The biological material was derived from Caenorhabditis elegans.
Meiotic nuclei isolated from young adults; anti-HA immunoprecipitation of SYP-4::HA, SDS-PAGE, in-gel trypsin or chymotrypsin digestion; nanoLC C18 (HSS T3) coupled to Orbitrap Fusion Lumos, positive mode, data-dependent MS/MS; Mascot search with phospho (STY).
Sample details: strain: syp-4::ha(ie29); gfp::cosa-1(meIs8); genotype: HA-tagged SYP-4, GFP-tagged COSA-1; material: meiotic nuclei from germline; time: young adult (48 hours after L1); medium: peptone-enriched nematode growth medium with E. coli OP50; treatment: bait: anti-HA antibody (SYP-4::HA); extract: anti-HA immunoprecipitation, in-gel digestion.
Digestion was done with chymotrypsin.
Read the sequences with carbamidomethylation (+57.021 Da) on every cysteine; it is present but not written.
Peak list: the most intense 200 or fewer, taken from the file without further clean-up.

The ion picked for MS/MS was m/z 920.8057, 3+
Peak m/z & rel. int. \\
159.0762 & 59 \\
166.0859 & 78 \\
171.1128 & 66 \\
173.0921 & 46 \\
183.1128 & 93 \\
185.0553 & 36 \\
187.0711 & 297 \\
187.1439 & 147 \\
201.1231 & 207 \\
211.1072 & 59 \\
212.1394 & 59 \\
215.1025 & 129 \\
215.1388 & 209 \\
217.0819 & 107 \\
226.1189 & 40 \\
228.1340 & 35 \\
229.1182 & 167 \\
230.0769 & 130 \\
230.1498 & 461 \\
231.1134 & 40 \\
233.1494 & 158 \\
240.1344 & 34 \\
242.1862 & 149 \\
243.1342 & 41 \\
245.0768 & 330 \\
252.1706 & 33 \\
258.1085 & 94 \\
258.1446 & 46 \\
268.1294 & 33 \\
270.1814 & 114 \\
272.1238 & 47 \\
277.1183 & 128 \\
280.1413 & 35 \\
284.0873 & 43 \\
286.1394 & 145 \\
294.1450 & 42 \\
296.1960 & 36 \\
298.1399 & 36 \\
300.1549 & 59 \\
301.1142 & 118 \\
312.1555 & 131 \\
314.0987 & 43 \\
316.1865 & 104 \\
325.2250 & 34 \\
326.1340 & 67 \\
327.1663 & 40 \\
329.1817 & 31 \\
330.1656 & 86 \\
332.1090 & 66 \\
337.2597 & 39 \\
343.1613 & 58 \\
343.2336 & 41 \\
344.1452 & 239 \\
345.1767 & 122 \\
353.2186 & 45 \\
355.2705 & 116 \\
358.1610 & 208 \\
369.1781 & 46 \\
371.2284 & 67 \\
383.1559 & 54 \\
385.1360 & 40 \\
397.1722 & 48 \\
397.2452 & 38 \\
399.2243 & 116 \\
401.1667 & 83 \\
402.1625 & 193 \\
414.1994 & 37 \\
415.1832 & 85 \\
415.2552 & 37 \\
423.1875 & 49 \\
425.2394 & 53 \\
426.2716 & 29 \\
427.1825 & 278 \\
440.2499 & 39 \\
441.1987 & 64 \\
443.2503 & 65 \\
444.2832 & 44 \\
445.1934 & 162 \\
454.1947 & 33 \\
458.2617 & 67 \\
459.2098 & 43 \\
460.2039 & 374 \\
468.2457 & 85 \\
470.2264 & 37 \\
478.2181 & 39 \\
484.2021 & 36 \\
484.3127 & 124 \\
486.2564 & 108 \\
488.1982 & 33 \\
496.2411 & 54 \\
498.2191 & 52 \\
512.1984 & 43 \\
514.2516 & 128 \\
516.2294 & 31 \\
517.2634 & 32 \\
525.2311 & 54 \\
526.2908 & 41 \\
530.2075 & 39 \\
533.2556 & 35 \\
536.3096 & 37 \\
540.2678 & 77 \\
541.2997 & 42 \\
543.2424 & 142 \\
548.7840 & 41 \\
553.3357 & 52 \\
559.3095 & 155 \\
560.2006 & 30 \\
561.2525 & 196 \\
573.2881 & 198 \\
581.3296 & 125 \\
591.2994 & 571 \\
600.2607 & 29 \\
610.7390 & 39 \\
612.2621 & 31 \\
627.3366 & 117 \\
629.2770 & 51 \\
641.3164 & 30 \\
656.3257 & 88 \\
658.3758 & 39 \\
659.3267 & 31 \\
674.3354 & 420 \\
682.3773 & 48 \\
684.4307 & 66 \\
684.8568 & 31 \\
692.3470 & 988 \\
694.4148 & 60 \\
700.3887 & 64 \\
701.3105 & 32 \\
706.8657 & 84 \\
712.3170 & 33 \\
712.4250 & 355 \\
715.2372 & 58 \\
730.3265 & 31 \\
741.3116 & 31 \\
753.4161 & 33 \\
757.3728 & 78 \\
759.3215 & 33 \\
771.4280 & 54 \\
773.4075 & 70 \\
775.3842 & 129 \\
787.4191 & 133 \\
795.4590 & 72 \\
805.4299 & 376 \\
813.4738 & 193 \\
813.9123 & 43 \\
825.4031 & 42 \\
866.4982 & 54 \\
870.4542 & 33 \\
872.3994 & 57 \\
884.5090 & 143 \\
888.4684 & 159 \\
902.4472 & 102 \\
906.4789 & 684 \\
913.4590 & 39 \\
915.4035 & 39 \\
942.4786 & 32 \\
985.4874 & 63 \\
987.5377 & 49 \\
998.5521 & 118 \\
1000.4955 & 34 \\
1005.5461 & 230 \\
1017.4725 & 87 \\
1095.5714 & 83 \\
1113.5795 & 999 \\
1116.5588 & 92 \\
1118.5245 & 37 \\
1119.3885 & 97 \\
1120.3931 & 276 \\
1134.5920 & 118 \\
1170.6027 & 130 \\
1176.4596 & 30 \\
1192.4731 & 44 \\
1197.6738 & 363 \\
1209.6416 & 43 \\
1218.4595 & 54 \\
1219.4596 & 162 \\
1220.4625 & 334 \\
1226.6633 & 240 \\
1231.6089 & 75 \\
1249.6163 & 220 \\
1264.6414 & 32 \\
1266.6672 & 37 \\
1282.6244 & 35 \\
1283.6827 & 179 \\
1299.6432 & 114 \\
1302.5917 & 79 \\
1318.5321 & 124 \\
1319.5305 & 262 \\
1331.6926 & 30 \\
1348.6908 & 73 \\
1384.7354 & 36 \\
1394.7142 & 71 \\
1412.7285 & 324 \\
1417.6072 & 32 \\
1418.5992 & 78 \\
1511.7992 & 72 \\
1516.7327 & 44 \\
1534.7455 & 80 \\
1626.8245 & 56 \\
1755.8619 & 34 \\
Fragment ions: 233.1494 (y2), 591.2994 (y5), 692.3470 (y6), 805.4299 (y7), 906.4789 (y8), 1005.5461 (y9), 1134.5920 (y10), 1249.6163 (y11), 1348.6908 (y12), 1534.7455 (y14), 242.1862 (b2), 355.2705 (b3), 484.3127 (b4), 712.4250 (b6), 813.4738 (b7), 884.5090 (b8), 998.5521 (b9), 1113.5795 (b10), 1226.6633 (b11), 1283.6827 (b12), 1412.7285 (b13), 706.8657 (b13++), 1511.7992 (b14), 1626.8245 (b15), 813.9123 (b15++), 1755.8619 (b16), 1264.6414 (b23++), 215.1388 (y2-H2O), 330.1656 (y3-H2O), 445.1934 (y4-H2O), 573.2881 (y5-H2O), 674.3354 (y6-H2O), 787.4191 (y7-H2O), 888.4684 (y8-H2O), 987.5377 (y9-H2O), 1231.6089 (y11-H2O), 1516.7327 (y14-H2O), 337.2597 (b3-H2O), 581.3296 (b5-H2O), 694.4148 (b6-H2O), 795.4590 (b7-H2O), 866.4982 (b8-H2O), 1095.5714 (b10-H2O), 548.7840 (b10-NH3++), 1209.6416 (b11-NH3), 1266.6672 (b12-NH3), 1394.7142 (b13-H2O), 684.4307 (a6), 1384.7354 (a13), 159.0762 (int(GE-CO)), 171.1128 (int(LG)), 173.0921 (int(TA)), 183.1128 (int(VT-H2O)), 187.0711 (int(GE)), 201.1231 (int(VT)), 212.1394 (int(TK-H2O)), 215.1025 (int(VD)), 217.0819 (int(DT)), 229.1182 (int(DI)), 230.0769 (int(ND)), 230.1498 (int(TK)), 243.1342 (int(IE)), 245.0768 (int(ED)), 286.1394 (int(DLG)), 300.1549 (int(LGE)), 301.1142 (int(AND)), 314.0987 (int(DDT-H2O)), 316.1865 (int(TIT)), 325.2250 (int(ITK-H2O)), 326.1340 (int(EVD-H2O)), 327.1663 (int(TKD-H2O)), 332.1090 (int(DDT)), 343.1613 (int(NDL)), 343.2336 (int(ITK)), 344.1452 (int(EVD)), 345.1767 (int(TKD)), 353.2186 (int(KIE-H2O)), 358.1610 (int(IED)), 371.2284 (int(KIE)), 399.2243 (int(LGEV)), 401.1667 (int(GEVD)), 402.1625 (int(TAND)), 414.1994 (int(ANDL)), 415.1832 (int(DLGE)), 415.2552 (int(VTIT)), 443.2503 (int(EVTI)), 444.2832 (int(TITK)), 458.2617 (int(ITKD)), 459.2098 (int(EDIT)), 460.2039 (int(TKDD)), 486.2564 (int(KIED))
Candidate: IKIEDITANDLGEVDEVTITKDDTL 99%
Modified residues: none | Backbone bonds with an ion: 19 of 24 | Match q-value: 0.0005 | Neutral mass: 2759.395 Da | Stretches of unproven order: I1-K2, D5-I6, K21-D23, T24-L25